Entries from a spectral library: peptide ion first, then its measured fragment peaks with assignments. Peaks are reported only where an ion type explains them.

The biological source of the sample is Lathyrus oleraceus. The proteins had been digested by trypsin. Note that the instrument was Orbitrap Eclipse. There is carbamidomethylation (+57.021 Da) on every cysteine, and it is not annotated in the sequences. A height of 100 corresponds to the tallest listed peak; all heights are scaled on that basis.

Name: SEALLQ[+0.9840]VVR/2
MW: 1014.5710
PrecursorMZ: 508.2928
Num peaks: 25
84.044 12 imm E-H2O
86.096 26 imm L/I
102.055 7 imm E
157.133 11 internal AL-CO
175.119 18 y1
185.129 3 internal AL
189.087 58 a2
199.072 5 b2-H2O
215.139 4 internal LQ[+0.9840]-CO
217.082 68 b2
243.135 5 internal LQ[+0.9840]
257.161 4 y2-NH3
270.109 4 b3-H2O
274.188 6 y2
288.120 56 b3
356.227 3 y3-NH3
373.208 3 a4
373.257 16 y3
401.204 7 b4
484.291 3 y4-H2O
502.301 41 y4
615.386 84 y5
728.471 48 y6
799.507 100 y7
910.537 3 y8-H2O
ID confidence: 99%